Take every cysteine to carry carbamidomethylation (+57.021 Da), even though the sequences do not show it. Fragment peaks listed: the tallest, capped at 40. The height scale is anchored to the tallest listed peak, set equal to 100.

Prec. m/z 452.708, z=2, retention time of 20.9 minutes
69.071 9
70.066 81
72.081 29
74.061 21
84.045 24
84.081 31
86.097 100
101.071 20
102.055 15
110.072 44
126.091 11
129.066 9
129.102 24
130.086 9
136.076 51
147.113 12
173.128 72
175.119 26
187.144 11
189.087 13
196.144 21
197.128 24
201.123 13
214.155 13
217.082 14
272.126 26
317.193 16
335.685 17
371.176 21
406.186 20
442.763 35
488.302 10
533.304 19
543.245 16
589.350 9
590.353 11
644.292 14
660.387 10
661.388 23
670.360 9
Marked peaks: 70.066 is imm. P, 74.061 is imm. T, 110.072 is imm. H, 136.076 is imm. Y, 175.119 is y1, 272.126 is y4^2, 371.176 is y6^2, 406.186 is y3, 543.245 is y4, 644.292 is y5
First choice: YPTHACR (confident)
Molecular formula: C38H57N13O11S | Calculated mass: 903.4021 Da | Explained intensity: 34% | Cleavages seen: 5 of 6 | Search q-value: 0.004

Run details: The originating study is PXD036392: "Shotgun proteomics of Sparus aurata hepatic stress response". Source species: Sparus aurata. The sample: material: liver; trial: net handling; time: 45 days. Protein digestion was performed with trypsin. MS/MS acquired on Q Exactive.